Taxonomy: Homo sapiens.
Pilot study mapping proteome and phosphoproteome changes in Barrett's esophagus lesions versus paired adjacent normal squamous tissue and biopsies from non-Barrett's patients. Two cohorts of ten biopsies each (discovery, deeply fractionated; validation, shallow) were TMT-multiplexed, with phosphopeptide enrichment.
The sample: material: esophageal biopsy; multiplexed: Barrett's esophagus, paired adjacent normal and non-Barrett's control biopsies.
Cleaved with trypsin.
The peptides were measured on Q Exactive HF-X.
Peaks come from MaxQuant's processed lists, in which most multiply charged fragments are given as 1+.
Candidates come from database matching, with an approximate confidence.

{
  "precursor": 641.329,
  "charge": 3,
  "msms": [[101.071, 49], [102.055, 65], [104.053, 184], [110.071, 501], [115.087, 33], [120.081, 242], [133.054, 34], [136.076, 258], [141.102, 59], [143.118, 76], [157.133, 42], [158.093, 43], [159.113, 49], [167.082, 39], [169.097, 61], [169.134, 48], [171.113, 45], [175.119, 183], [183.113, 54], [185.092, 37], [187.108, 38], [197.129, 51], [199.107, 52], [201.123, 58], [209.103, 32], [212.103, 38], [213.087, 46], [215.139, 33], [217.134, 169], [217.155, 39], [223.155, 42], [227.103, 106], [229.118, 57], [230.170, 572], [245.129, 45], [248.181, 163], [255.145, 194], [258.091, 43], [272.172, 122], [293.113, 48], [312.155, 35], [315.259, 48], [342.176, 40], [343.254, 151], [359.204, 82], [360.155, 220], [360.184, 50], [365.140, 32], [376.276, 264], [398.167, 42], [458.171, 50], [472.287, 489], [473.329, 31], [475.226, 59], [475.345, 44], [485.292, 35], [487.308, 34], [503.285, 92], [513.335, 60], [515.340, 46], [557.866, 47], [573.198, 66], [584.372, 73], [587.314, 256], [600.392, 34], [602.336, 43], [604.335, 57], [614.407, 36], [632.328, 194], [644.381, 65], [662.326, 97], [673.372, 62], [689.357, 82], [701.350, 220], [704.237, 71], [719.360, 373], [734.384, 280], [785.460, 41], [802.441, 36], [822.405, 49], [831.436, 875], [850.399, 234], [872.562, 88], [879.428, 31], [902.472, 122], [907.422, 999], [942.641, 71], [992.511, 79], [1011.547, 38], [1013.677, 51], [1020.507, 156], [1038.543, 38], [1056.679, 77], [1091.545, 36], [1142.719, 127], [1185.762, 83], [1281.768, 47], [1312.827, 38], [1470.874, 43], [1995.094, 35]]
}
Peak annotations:
- 175.119: y1
- 272.172: y2
- 359.204: y3
- 472.287: y4
- 587.314: y5
- 734.384: y6
- 831.436: y7
- 902.472: y8
- 343.254: b1
- 503.285: b2
- 632.328: b3
- 719.360: b4
- 850.399: b5
- 907.422: b6
- 1020.507: b7
- 1091.545: b8
- 158.093: y1-NH3
- 255.145: y2-NH3
- 342.176: y3-NH3
- 701.350: b4-H2O
- 315.259: a1
- 604.335: a3
- 822.405: a5
- 879.428: a6
- 992.511: a7
- 141.102: int AP-CO
- 143.118: int GL-CO
- 167.082: int SP-H2O
- 169.097: int AP
- 171.113: int GL
- 183.113: int LS-H2O
- 185.092: int SP
- 201.123: int LS
- 217.134: int PF-CO
- 229.118: int DL
- 245.129: int PF
- 360.155: int PFD
- 102.055: E immonium
- 104.053: M immonium
- 120.081: F immonium
- 230.170: whole tag
Assignment: [+229.1629]-IC[+57.0215]ESMGLAPFDLSPR
Reliability: 0.99
Bonds covered: 14 of 14 | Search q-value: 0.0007 | Neutral mass: 1920.965 Da | Stretches of unproven order: none